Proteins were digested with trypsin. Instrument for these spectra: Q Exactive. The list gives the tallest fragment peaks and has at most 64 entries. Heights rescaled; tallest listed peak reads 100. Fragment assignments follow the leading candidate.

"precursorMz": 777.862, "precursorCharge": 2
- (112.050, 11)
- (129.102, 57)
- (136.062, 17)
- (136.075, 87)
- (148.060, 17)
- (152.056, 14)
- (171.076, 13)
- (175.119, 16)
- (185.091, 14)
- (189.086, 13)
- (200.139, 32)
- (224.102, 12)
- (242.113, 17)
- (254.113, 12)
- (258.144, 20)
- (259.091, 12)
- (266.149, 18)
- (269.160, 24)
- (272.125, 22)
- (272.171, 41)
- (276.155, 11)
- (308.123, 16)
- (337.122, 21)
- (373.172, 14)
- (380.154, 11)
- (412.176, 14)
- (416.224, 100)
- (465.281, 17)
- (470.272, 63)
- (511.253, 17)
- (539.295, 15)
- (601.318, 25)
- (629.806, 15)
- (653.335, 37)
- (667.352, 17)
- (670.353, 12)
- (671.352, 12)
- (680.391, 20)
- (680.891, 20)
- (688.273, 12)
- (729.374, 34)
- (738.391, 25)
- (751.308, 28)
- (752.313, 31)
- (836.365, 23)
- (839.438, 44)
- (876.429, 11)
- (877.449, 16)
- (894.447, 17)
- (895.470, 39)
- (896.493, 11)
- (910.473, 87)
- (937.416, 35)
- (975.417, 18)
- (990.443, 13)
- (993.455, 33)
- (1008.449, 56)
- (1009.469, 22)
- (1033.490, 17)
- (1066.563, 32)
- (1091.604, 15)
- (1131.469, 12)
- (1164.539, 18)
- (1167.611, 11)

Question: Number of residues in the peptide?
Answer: Its length is 15 residues.

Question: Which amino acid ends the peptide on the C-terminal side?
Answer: Arginine, symbol R.

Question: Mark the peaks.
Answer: 175.12 [y1 +R] | 272.17 [y2 +P] | 470.27 [y4 +PT] | 836.37 [y7 +AQS[+79.9663]] | 937.42 [y8 +T] | 1008.45 [y9 +A] | 1164.54 [y11 +GV] | 189.09 [b2 +TS] | 539.30 [y5-H3PO4] | 667.35 [y6-H3PO4] | 738.39 [y7-H3PO4] | 839.44 [y8-H3PO4] | 910.47 [y9-H3PO4] | 990.44 [y9-H2O] | 1066.56 [y11-H3PO4] | 1167.61 [y12-H3PO4] | 171.08 [b2-H2O] | 272.13 [b3-H2O] | 373.17 [b4-H2O] | 258.14 [internal TGV]

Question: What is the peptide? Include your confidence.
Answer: TSTTGVATAQS[+79.9663]PTPR (confident, 98%)

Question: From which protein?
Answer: LIM domain 7 (EGK_09377, G7NJF7, Macaca mulatta), residues 1502 to 1516; number of other genes with the same peptide: 1.